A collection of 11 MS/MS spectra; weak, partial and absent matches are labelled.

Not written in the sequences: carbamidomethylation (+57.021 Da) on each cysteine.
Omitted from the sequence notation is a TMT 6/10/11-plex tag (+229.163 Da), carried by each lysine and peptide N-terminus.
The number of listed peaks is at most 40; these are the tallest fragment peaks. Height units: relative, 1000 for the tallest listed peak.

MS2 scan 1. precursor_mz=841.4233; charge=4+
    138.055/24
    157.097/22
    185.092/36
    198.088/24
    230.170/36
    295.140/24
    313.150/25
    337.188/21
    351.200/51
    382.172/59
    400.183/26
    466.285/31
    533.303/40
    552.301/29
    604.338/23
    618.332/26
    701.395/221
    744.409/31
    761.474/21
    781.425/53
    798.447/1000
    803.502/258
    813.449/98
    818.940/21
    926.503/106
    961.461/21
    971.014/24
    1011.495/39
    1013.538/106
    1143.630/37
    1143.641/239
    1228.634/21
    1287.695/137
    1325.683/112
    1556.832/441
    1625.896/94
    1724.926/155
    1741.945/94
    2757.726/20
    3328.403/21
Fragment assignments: 798.447 [y8], 1556.832 [b11-98], 803.502 [b3], 1143.641 [b6], 701.395 [y7], 1724.926 [b13-98], 1287.695 [b8], 1325.683 [y13], 1013.538 [y10], 926.503 [y9], 781.425 [y8-17], 351.200 [y7(2+)], 533.303 [y5], 1011.495 [y27(3+)], 185.092 [internal SP], 230.170 [whole tag], 744.409 [b10(2+)], 466.285 [b4(2+)], 400.183 [internal QSPS], 313.150 [internal QSP], 295.140 [internal QSP-18], 604.338 [y6], 157.097 [internal SP-28], 337.188 [internal PPAA], 1228.634 [y12]
Sequence: TKDQPDGSSLS[Phospho]PAQSPSQSQPPAASSLR, toss-up, 60% or TKDQPDGSSLSPAQS[Phospho]PSQSQPPAASSLR, long shot, 35%
Neutral mass: 3361.664 Da

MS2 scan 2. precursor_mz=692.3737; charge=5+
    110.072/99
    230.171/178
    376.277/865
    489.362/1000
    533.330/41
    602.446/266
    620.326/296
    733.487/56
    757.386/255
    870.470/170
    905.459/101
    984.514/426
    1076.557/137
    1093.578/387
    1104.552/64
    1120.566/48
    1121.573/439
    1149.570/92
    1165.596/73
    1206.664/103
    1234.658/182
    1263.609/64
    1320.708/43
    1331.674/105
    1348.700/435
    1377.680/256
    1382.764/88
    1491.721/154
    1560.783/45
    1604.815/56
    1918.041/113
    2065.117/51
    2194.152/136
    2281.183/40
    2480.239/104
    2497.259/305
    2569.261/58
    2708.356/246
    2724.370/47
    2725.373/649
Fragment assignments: 489.362 [y2], 376.277 [y1], 2725.373 [b19], 1121.573 [b7], 1348.700 [b9], 984.514 [b6], 1093.578 [a7], 2497.259 [b17], 620.326 [b3], 602.446 [y3], 757.386 [b4], 2708.356 [b19-17], 1234.658 [b8], 230.171 [whole tag], 870.470 [b5], 2194.152 [b14], 1918.041 [b12], 1331.674 [b9-17], 2480.239 [b17-17], 1206.664 [a8], 110.072 [imm H], 1104.552 [b7-17], 733.487 [y4], 2065.117 [b13], 1560.783 [b11], 1320.708 [a9], 2281.183 [b15]
Sequence: QFDHLNHLNPDKFESTDLDMLIK, near certain, 99%
Bond coverage: 17 of 22
Neutral mass: 3456.832 Da

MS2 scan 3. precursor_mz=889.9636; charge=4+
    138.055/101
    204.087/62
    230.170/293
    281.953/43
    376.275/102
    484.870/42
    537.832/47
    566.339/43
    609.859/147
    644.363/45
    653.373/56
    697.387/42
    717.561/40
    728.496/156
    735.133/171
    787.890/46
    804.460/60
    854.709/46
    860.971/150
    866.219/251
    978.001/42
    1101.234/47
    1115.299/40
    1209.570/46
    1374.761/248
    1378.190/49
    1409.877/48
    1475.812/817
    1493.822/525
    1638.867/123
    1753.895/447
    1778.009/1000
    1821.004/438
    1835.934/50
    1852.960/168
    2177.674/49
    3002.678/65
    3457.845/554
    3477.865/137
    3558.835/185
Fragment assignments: 1475.812 [b11-18], 1493.822 [b11], 1753.895 [y15-98], 1821.004 [b14], 230.170 [whole tag], 1374.761 [b10-18], 1852.960 [y16-98], 728.496 [y4], 609.859 [b8(2+)], 1638.867 [y14-98], 376.275 [y1], 653.373 [b9(2+)], 537.832 [b6(2+)], 644.363 [b9-18(2+)], 566.339 [b7(2+)]
Sequence: KVTGTEGSSSTLVDYTSTSSTGGS[Phospho]PVRK, toss-up, 45% or KVTGTEGSSSTLVDYTSTS[Phospho]STGGSPVRK, long shot, 15% or KVTGTEGSSSTLVDYTSTSS[Phospho]TGGSPVRK, long shot, 10% or KVTGTEGSSSTLVDYTST[Phospho]SSTGGSPVRK, long shot, 10%
Neutral mass: 3555.825 Da

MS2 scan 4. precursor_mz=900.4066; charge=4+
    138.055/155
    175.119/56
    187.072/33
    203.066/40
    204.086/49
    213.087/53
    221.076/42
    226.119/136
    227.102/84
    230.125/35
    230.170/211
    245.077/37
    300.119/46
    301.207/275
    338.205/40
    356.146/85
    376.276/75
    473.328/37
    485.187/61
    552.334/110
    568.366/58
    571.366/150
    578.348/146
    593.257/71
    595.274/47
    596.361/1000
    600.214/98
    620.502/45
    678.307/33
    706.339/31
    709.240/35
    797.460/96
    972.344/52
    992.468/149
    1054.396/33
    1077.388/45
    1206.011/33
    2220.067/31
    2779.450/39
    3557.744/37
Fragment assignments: 596.361 [b4], 301.207 [b1], 230.170 [whole tag], 578.348 [b4-18], 600.214 [internal PEEED], 356.146 [internal PEE], 485.187 [internal PEEE], 568.366 [a4], 595.274 [internal PPPSTD], 300.119 [internal PDS], 1077.388 [y10], 221.076 [y2], 203.066 [y2-18], 709.240 [internal PDSS[Phospho]LE]
Sequence: APPTPPPSTDTAPQPDSS[Phospho]LEILPEEEDEGADS, long shot, 20% or APPTPPPSTDTAPQPDS[Phospho]SLEILPEEEDEGADS, long shot, 20% or APPTPPPS[Phospho]TDTAPQPDSSLEILPEEEDEGADS, long shot, 5% or APPTPPPSTDT[Phospho]APQPDSSLEILPEEEDEGADS, long shot, 5%
Neutral mass: 3597.597 Da

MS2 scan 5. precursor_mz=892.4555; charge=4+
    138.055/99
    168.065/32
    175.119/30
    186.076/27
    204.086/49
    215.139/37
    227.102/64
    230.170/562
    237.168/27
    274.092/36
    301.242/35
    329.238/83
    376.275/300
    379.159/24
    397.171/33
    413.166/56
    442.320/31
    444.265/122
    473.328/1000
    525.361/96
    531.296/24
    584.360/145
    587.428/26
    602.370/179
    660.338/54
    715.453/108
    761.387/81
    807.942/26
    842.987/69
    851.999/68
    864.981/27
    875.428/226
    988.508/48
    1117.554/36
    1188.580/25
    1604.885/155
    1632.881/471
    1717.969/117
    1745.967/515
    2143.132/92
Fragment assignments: 473.328 [y2], 230.170 [whole tag], 1745.967 [b12], 1632.881 [b11], 376.275 [y1], 875.428 [b6], 602.370 [y3], 1604.885 [a11], 584.360 [y3-18], 444.265 [b2], 1717.969 [a12], 715.453 [y4], 329.238 [b1], 761.387 [b5], 227.102 [internal EP], 413.166 [internal PEAD], 660.338 [b4], 988.508 [b7], 1117.554 [b8], 301.242 [a1], 237.168 [y2(2+)], 864.981 [b12-17(2+)], 807.942 [b11-18(2+)], 531.296 [b3]
Sequence: VDSETNIEASKLPTS[Phospho]EPEADAEIEPK, toss-up, 55% or VDSETNIEASKLPT[Phospho]SEPEADAEIEPK, long shot, 25% or VDSETNIEAS[Phospho]KLPTSEPEADAEIEPK, long shot, 15%
Neutral mass: 3565.793 Da

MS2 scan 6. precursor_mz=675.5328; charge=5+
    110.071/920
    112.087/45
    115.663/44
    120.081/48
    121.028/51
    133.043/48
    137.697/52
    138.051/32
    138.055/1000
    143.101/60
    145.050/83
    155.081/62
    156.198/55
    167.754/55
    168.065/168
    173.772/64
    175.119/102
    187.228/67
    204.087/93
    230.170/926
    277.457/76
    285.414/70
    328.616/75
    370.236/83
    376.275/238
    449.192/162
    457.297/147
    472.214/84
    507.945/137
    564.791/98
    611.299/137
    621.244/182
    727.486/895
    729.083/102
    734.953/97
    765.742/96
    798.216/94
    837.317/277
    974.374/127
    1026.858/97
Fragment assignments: 230.170 [whole tag], 110.071 [imm H], 727.486 [b3-98], 837.317 [y7], 621.244 [y5], 449.192 [y3], 974.374 [y8], 175.119 [y1], 133.043 [imm C(cam)], 112.087 [imm R-17]
Sequence: AKS[Phospho]PAPGLASGDRPPSVSSVHSEGDCNR, long shot, 25% or AKSPAPGLASGDRPPSVSS[Phospho]VHSEGDCNR, long shot, 10% or AKSPAPGLAS[Phospho]GDRPPSVSSVHSEGDCNR, long shot, 10% or AKSPAPGLASGDRPPSVS[Phospho]SVHSEGDCNR, long shot, 10%
Neutral mass: 3372.628 Da

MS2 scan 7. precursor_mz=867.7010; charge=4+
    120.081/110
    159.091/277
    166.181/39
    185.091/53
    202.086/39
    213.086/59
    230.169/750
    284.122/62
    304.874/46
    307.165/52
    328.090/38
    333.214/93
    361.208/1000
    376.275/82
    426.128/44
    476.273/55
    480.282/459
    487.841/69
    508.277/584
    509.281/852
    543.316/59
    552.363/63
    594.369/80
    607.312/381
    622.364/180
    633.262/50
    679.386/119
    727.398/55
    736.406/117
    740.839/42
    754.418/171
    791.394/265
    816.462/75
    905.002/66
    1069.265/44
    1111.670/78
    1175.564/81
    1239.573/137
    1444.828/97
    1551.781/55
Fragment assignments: 230.169 [whole tag], 607.312 [b3], 159.091 [imm W], 791.394 [b5], 1239.573 [b8], 120.081 [imm F], 1444.828 [y9], 376.275 [y1], 487.841 [y5(2+)], 552.363 [y6(2+)], 284.122 [internal PDA], 543.316 [b3-64], 727.398 [b5-64], 476.273 [b2], 633.262 [internal PSWFD]
Sequence: M[Oxidation]VMPSWFDLMGLSPDAPEDEAGIKK, toss-up, 55% or MVM[Oxidation]PSWFDLMGLSPDAPEDEAGIKK, long shot, 35%
Neutral mass: 3466.775 Da

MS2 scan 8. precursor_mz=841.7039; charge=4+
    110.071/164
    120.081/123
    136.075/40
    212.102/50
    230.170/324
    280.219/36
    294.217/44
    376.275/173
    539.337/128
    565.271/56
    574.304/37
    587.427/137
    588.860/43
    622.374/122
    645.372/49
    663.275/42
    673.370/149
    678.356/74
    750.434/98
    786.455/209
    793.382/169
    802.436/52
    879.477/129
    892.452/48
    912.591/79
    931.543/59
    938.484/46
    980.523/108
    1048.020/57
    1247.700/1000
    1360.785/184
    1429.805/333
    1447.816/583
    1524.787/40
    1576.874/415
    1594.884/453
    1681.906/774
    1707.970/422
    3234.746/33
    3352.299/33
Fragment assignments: 1247.700 [b7], 1447.816 [b9], 1594.884 [b10], 1707.970 [b11], 1576.874 [b10-18], 1429.805 [b9-18], 230.170 [whole tag], 1360.785 [b8], 376.275 [y1], 110.071 [imm H], 587.427 [b1], 879.477 [y5-64], 539.337 [y2], 120.081 [imm F], 622.374 [y3-64], 980.523 [y6-64], 750.434 [y4-64], 912.591 [b4], 294.217 [b1(2+)], 136.075 [imm Y]
Sequence: KPVEGYDISFLITNFHTEQM[Oxidation]YK, very likely, 90%
Bond coverage: 9 of 21
Neutral mass: 3362.786 Da

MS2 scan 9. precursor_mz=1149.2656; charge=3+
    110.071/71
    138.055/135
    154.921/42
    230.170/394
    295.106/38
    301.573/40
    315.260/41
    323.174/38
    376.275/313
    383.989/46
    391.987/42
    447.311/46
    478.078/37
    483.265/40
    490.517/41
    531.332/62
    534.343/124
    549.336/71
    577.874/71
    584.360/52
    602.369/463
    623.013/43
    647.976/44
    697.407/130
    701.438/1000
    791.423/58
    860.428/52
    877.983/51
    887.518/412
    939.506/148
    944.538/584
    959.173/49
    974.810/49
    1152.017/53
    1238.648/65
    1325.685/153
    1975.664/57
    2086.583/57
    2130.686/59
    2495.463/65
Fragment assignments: 701.438 [b5], 944.538 [b7], 602.369 [b4], 887.518 [b6], 230.170 [whole tag], 376.275 [y1], 1325.685 [y10], 939.506 [y6], 697.407 [y4], 534.343 [y3], 110.071 [imm H], 1238.648 [y9], 531.332 [b3], 860.428 [y14(2+)], 584.360 [b4-18], 447.311 [y2], 315.260 [a1]
Sequence: ITSAVWGPLGECIIAGHESGELNQYSAK, very likely, 90%
Bond coverage: 13 of 27
Neutral mass: 3444.775 Da

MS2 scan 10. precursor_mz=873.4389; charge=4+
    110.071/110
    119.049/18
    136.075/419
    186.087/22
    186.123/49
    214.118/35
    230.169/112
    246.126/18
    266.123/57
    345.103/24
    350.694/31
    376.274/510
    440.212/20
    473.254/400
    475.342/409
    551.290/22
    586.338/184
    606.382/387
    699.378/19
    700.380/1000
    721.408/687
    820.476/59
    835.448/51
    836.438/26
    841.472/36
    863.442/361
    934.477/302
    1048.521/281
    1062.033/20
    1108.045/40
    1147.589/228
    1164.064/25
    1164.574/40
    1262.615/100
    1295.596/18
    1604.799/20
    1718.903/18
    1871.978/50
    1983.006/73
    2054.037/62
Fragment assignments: 700.380 [b5], 721.408 [y4], 376.274 [y1], 136.075 [imm Y], 475.342 [y2], 473.254 [b3], 606.382 [y3], 863.442 [b6], 934.477 [b7], 1048.521 [b8], 1147.589 [b9], 586.338 [b4], 230.169 [whole tag], 110.071 [imm H], 1262.615 [b10], 1983.006 [b17], 2054.037 [b18], 820.476 [y5], 266.123 [internal HQ], 835.448 [a6], 186.123 [internal NV-28], 1164.574 [y8], 214.118 [internal NV], 345.103 [internal DDN], 186.087 [internal AN], 1604.799 [b14]
Sequence: GADINYANVDGLTALHQACIDDNVDMVK, near certain, 99%
Bond coverage: 17 of 27
Neutral mass: 3489.726 Da

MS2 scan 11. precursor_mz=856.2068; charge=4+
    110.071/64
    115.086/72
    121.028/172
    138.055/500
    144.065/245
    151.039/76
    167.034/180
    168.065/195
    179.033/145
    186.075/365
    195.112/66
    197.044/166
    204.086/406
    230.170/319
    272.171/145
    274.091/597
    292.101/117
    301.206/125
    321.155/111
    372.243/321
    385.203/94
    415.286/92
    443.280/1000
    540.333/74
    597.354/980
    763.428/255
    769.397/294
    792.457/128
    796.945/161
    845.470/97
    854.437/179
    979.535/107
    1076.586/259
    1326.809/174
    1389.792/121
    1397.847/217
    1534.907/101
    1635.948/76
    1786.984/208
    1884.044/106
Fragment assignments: 230.170 [whole tag], 769.397 [y7-98], 1076.586 [y10-98], 1397.847 [b9], 1326.809 [b8], 272.171 [y2], 979.535 [y9-98], 1534.907 [b10], 385.203 [y7-98(2+)], 1635.948 [b11], 110.071 [imm H]
Sequence: VSKPSQLQAHTPASQQTPPLPPYAS[Phospho]PR, very likely, 90%
Bond coverage: 5 of 26
Neutral mass: 3420.798 Da

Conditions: The sample is from Homo sapiens. The peptides come from proteins digested with trypsin. Tandem mass spectra were obtained on Q Exactive. Multiply charged fragments may be listed at their singly charged m/z, since the data were charge-deconvoluted.